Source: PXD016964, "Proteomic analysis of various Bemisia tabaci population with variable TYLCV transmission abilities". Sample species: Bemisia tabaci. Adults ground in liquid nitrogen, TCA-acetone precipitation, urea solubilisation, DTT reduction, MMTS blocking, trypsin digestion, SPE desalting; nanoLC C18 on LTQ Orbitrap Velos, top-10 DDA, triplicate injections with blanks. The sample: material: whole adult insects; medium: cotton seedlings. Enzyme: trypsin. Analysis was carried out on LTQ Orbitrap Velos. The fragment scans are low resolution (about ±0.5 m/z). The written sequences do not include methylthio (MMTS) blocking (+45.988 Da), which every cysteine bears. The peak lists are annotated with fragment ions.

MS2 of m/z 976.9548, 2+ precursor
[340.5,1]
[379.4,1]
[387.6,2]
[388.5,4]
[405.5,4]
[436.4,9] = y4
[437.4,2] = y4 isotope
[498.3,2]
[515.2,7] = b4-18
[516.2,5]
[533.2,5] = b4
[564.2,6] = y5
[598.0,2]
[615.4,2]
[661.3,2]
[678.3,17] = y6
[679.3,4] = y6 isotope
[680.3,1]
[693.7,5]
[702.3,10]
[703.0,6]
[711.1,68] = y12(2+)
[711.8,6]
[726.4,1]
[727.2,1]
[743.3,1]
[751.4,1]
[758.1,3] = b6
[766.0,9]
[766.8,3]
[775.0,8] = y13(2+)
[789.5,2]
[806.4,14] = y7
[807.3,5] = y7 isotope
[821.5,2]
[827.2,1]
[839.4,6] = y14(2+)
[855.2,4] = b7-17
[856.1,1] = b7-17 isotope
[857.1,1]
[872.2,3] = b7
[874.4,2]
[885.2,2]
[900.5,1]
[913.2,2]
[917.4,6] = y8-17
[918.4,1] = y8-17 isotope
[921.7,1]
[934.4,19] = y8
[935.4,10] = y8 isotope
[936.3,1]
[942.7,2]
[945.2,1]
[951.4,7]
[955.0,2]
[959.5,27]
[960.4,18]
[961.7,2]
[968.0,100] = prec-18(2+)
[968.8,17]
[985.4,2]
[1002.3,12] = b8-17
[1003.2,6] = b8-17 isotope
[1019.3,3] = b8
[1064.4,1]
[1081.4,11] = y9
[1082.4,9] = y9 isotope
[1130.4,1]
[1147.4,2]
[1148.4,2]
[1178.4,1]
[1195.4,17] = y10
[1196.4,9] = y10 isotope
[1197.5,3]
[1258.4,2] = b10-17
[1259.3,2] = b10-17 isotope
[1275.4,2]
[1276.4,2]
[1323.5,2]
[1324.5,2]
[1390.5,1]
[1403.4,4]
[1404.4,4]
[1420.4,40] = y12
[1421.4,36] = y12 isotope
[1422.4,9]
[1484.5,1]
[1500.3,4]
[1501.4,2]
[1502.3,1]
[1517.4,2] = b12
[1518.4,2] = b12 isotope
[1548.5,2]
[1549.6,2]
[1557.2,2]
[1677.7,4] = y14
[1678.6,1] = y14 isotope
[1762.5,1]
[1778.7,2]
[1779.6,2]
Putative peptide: QFEQPQNFQQNQGGFR
Estimated probability: 0.99
Formula: C85H121N27O27
Calculated monoisotopic mass: 1951.8925 Da
Mass error: +1.3 ppm
Backbone bonds with an ion: 10 of 15
Protein match: Chitin-binding type-2 domain-containing protein (BEMITA_LOCUS8948, A0A9P0AEQ6)
Observed mass: 1951.895 Da
Order taken from the database: Q1-F2, P5-Q6, G13-R16